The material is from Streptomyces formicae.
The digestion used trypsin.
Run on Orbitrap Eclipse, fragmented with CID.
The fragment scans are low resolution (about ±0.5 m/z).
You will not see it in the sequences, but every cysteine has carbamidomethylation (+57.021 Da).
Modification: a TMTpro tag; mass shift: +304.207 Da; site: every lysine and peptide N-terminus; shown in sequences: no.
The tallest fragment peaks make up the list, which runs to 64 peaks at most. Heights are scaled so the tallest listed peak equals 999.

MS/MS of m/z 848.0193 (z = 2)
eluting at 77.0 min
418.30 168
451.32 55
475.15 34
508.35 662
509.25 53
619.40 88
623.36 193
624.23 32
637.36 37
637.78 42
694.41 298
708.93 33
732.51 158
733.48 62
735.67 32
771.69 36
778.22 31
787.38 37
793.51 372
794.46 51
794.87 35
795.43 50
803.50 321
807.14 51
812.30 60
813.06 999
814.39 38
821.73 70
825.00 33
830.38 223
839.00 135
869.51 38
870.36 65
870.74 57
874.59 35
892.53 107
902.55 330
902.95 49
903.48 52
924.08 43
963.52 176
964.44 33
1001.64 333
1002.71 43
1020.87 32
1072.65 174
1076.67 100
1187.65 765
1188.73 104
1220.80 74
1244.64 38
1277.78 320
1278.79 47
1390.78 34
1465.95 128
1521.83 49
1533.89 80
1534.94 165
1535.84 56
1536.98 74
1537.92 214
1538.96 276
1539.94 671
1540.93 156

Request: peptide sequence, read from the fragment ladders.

With a charge of 2+, the precursor at m/z 848.0193 amounts to 1694.024 Da as a neutral molecule.

y ions, from the C-terminus, starting at water plus a proton (19.018):
y1 451.32: +432.30 = K(+304.21)
y2 508.35: +57.03 = G
y3 623.36: +115.01 = D
y4 694.41: +71.05 = A
y5 793.51: +99.10 = V
y6 892.53: +99.02 = V
y7 963.52: +70.99 = A
y8 1076.67: +113.15 = L/I
y10 1220.80: +144.13 = a gap that could be G + S
y11 1277.78: +56.98 = G
Gap between the last y ion and the whole peptide (MH+): 417.25 = L/I with the terminal +304.21

b fragments, read from the N-terminus, starting with one proton (1.007):
b1 418.30: +417.29 = L/I with the terminal +304.21
b? 619.40: +201.10 = a gap that could be N + S
b? 732.51: +113.11 = L/I
b? 803.50: +70.99 = A
b? 902.55: +99.05 = V
b? 1001.64: +99.09 = V
b? 1072.65: +71.01 = A
b? 1187.65: +115.00 = D
b? 1244.64: +56.99 = G
Beyond the last b ion, up to the whole peptide (MH+, less water): 432.38 = K(+304.21)

These singly charged ions give only part of the sequence: LG<144.13>LAVVADGK. L stands for leucine or isoleucine, which have the same mass.

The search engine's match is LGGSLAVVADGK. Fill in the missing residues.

GS weighs 144.053, for the gap of 144.13.
Its calculated mass is 1694.022 Da, and the precursor gives 1694.024.

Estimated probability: 0.99
Peak identities: y1 (451.32); y2 (508.35); y3 (623.36); y4 (694.41); y5 (793.51); y6 (892.53); y7 (963.52); y8 (1076.67); y10 (1220.80); y11 (1277.78); b1 (418.30); b4 (619.40); b5 (732.51); b6 (803.50); b7 (902.55); b8 (1001.64); b9 (1072.65); b10 (1187.65); b11 (1244.64); precursor-H2O^2 (839.00); y2 iso1 (509.25); y3 iso1 (624.23); b5 iso1 (733.48); y5 iso1 (794.46); y7 iso1 (964.44); b8 iso1 (1002.71); b10 iso1 (1188.73); y11 iso1 (1278.79)